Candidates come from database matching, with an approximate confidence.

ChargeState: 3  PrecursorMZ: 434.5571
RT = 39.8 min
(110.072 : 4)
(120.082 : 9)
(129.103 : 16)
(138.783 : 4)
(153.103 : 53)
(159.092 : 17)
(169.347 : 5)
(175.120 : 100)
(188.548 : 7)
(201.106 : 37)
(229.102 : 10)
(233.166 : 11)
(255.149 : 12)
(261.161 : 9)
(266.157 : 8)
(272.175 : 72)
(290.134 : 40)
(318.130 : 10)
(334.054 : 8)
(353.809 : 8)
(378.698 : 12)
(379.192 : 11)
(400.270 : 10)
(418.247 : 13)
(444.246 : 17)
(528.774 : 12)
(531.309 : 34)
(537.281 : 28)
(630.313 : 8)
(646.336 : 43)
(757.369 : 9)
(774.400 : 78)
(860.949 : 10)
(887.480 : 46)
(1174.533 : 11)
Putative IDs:
  PMWLQDMKPR	0.99
Mods: none | Chemical formula: C58H92N16O14S2 | Calculated monoisotopic mass: 1300.6420 Da | Precursor mass error: +5.7 ppm | Cleavages seen: 8 of 9 | From protein: V-set and transmembrane domain-containing protein 2A (VSTM2A, Q8TAG5) | Location: 164-173 | Taxon: Homo sapiens | Residues the ladder does not order: P1-M2
Interpreted peaks: [(175.12, "y(1)"), (774.40, "y(6)"), (272.18, "y(2)"), (887.48, "y(7)"), (646.34, "y(5)"), (290.13, "int MW-CO"), (201.11, "a(2)"), (531.31, "y(4)"), (537.28, "y(8)^2"), (159.09, "imm W"), (444.25, "y(7)^2"), (528.77, "y(8)-NH3^2"), (255.15, "y(2)-NH3"), (378.70, "y(6)-H2O^2"), (379.19, "y(6)-NH3^2"), (318.13, "int MW"), (229.10, "b(2)"), (400.27, "y(3)"), (757.37, "y(6)-NH3"), (266.16, "y(4)^2")]

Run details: Sample organism: Homo sapiens. Acquired with HCD fragmentation.